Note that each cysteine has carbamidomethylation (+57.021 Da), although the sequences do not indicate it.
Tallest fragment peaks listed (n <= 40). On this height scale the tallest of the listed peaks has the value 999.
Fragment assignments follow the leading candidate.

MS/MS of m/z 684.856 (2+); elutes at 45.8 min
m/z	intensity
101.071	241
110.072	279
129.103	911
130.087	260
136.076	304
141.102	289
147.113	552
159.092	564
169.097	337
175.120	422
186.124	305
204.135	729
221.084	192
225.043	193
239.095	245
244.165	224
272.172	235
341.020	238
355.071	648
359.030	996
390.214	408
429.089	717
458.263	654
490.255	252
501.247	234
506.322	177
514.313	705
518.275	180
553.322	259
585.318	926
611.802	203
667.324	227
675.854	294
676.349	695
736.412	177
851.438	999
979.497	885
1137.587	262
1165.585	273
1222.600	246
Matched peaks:
m/z 147.11: y1 +K
m/z 204.14: y2 +G
m/z 390.21: y3 +W
m/z 518.28: y4 +Q
m/z 506.32: b4
m/z 736.41: b6 +TE
m/z 851.44: b7 +D
m/z 979.50: b8 +Q
m/z 490.26: b8++
m/z 1165.59: b9 +W
m/z 1222.60: b10 +G
m/z 611.80: b10++
m/z 129.10: y1-H2O
m/z 130.09: y1-NH3
m/z 186.12: y2-H2O
m/z 501.25: y4-NH3
m/z 1137.59: a9
m/z 675.85: precursor-H2O++
m/z 676.35: precursor-NH3++
m/z 101.07: immonium Q
m/z 110.07: immonium H
m/z 159.09: immonium W
Matches:
1) RVHLTEDQWGK, probability 99%
PTMs: none | Chemical formula: C60H93N19O18 | Matched intensity: 54% | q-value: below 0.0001 | Protein: E3 ubiquitin-protein ligase TRIM9 (TRIM9, Q9C026) | Protein positions: 392-402 | Species: Homo sapiens | Precursor neutral mass: 1367.697 Da

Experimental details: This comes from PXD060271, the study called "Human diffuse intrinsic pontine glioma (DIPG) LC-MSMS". The sample was sourced from Homo sapiens. Recorded for this sample: material: cells; extract: anti-Flag immunoprecipitation. Digestion was done with trypsin. Fragmentation was carried out by HCD, with Q Exactive HF as the instrument.